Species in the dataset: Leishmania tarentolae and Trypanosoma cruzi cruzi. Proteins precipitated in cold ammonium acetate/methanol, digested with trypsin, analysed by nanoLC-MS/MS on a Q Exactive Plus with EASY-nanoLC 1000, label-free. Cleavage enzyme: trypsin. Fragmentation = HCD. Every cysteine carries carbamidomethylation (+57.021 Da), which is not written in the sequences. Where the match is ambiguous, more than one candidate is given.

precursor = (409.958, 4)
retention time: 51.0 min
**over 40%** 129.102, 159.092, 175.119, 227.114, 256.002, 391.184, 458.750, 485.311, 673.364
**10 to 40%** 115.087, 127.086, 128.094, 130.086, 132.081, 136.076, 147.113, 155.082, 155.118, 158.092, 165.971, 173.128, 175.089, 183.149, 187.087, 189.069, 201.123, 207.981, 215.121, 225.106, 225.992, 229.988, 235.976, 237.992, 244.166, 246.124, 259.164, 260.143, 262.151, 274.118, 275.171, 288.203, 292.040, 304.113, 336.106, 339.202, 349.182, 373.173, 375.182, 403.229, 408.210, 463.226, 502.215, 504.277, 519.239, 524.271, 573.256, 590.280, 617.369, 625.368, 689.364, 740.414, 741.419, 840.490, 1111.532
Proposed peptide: KMMQAMSRPLNSSR
Estimated probability: 0.99
Alternatives: none in contention
Mods: none; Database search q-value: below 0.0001; Species: Leishmania tarentolae; Observed mass: 1635.803 Da; Order not shown by the fragments: K1-M2, S7-R8, P9-L10
Marked peaks: 158.092 y1-NH3, 175.119 y1, 187.087 b3-H2O++, 260.143 b2, 262.151 y2, 349.182 y3, 373.173 b3-H2O, 375.182 int MSR, 391.184 b3, 458.750 y8++, 463.226 y4, 502.215 b4-NH3, 519.239 b4, 524.271 y9++, 573.256 b5-NH3, 590.280 b5, 673.364 y6